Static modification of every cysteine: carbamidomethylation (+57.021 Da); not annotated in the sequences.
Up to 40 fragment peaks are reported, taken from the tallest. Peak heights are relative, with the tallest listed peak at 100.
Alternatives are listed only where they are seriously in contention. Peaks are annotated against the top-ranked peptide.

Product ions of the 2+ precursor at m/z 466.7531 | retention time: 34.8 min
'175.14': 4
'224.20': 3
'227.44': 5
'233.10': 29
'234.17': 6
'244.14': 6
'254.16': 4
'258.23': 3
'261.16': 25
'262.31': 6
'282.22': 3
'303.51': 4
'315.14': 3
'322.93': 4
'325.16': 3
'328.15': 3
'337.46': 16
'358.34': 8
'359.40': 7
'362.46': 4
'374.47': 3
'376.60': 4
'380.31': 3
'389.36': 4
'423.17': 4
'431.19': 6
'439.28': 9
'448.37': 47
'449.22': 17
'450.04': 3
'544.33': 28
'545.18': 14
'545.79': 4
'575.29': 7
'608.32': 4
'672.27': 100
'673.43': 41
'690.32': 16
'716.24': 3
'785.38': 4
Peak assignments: 244.14 = y2 +PK | 358.34 = y3 +N | 544.33 = y4 +W | 672.27 = y5 +Q | 785.38 = y6 +L | 261.16 = b2 +FL | 389.36 = b3 +Q | 575.29 = b4 +W | 233.10 = a2 | 545.18 = y4 isotope | 673.43 = y5 isotope
Likeliest peptide: FLQWNPK (almost certain)
Calculated monoisotopic mass: 931.4916 Da
Error: +0.1 ppm
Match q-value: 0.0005

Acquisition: The sample under study is from Verticillium longisporum. Recorded for this sample: strain: Vl43; material: culture supernatant (exoproteome); medium: simulated xylem medium; time: 4 days in test medium after 4 days pre-culture. Digestion enzyme: trypsin. Spectra were acquired by CID fragmentation; the instrument was LTQ Orbitrap Velos. Expect fragment mass errors of up to 0.5 m/z.